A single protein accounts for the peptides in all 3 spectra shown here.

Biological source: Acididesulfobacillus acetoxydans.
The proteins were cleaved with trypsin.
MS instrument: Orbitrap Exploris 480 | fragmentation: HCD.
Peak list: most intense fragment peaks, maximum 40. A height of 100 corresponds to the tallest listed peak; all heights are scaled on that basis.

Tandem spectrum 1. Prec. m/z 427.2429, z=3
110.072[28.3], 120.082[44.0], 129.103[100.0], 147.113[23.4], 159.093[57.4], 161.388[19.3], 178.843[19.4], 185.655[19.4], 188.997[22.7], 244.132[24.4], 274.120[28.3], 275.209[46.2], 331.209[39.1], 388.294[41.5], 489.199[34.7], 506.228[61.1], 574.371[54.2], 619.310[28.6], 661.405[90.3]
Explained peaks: imm(F) 120.082, y1-H2O 129.103, y1 147.113, imm(W) 159.093, b2 244.132, int(SW) 274.120, y2 275.209, y5²⁺ 331.209, y3 388.294, b4-NH3 489.199, b4 506.228, y4 574.371, b5 619.310, y5 661.405
Rank 1: KDDFLSWLKK (confidence 99%)

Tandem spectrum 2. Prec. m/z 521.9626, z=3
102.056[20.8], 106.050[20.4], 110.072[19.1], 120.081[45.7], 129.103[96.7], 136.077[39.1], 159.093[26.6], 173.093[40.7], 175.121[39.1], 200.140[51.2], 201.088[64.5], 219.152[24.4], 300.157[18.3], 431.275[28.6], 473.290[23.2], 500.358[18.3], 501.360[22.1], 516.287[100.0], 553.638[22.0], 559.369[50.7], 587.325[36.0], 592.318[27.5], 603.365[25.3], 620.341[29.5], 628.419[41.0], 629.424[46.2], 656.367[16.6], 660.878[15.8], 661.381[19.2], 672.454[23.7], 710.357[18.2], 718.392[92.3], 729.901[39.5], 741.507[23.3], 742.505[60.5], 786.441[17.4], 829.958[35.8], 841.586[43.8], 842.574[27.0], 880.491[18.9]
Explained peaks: imm(F) 120.081, imm(W) 159.093, y1 175.121, y3 431.275, y7²⁺ 473.290, prec-NH3³⁺ 516.287, y4 559.369, y9²⁺ 603.365, y10²⁺ 660.878, y10²⁺ M+1 661.381, y5 672.454, y11²⁺ 718.392
Rank 1: KDDFLSWLKKQR (confidence 99%)
Likely also present: AEVLQILVR [z=2] - b2 201.088, b3 300.157, y4 500.358, y5 628.419, y6 741.507

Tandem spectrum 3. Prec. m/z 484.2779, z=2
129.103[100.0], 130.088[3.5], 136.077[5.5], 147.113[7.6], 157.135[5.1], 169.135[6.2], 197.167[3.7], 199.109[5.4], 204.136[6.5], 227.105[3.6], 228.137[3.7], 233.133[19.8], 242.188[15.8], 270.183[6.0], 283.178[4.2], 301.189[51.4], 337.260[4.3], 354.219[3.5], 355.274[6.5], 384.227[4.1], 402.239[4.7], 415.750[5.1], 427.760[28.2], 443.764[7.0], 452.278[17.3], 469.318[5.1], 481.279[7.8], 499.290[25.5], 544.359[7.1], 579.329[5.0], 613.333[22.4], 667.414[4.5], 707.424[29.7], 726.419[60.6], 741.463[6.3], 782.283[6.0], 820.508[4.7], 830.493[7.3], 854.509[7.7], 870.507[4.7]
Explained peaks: y1-H2O 129.103, y1-NH3 130.088, imm(Y) 136.077, y1 147.113, a2 233.133, y5²⁺ 354.219, prec-CH4SO²⁺ 452.278, y4 544.359, y5 707.424, y6 820.508
Rank 1: M[Oxidation]IYQIRK (confidence 99%)
Likely also present: LKLNPTPGK [z=2] - y2 204.136, b2 242.188, y3 301.189, b3 355.274, y4 402.239, b4 469.318, y5 499.290, y6 613.333, b6 667.414, y7 726.419, y8 854.509

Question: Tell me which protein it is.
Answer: 4Fe-4S ferredoxin-type, iron-sulphur binding domain protein (DEACI_4124, A0A8S0X1U4).

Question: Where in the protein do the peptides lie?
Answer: MIYQIRK (1-7), KDDFLSWLKK (7-16), KDDFLSWLKKQR (7-18).

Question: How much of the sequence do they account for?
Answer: The coverage comes to 18 of 343 residues, or 5%.